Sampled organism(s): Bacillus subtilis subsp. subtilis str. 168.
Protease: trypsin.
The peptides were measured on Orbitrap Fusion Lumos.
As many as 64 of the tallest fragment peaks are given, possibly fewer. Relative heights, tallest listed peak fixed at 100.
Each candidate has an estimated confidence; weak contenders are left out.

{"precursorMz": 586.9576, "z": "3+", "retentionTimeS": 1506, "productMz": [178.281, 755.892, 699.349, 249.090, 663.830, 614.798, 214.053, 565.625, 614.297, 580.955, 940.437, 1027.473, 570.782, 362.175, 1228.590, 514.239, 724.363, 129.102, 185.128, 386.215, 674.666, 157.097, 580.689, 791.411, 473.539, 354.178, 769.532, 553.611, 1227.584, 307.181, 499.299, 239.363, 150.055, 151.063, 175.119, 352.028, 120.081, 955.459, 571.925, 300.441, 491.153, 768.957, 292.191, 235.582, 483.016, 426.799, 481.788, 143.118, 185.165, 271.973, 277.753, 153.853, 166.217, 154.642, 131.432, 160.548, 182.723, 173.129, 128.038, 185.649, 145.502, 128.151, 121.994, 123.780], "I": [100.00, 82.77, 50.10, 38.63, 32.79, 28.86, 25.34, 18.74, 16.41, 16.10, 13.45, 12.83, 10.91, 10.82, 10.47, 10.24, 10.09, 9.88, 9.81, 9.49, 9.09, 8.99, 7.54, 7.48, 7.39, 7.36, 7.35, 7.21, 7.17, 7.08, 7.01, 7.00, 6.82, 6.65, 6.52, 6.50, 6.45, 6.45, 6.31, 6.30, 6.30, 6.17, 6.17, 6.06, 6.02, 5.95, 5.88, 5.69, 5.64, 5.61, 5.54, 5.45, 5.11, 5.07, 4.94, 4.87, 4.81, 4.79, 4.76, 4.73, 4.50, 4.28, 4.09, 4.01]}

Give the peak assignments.
y1 +R 175.119, y5 724.363, y7 +SE 940.437, y8 +S 1027.473, y8(2+) 514.239, y9(2+) +L 570.782, y10 +S 1227.584, y10(2+) 614.297, y11(2+) +V 663.830, y12(2+) +A 699.349, y13(2+) +L 755.892, b2 +TM(ox) 249.090, b3 +L 362.175, prec-CH4SO(3+) 565.625, prec-H2O(3+) 580.955, internal-LA 185.128, y10 13C 1228.590

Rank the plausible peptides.
TM(ox)LAVSLSSEEEYKR
Est. probability: 0.99

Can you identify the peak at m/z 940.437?
The m/z 940.437 peak is y7, meaning the last 7 residues (SEEEYKR), charge 1+.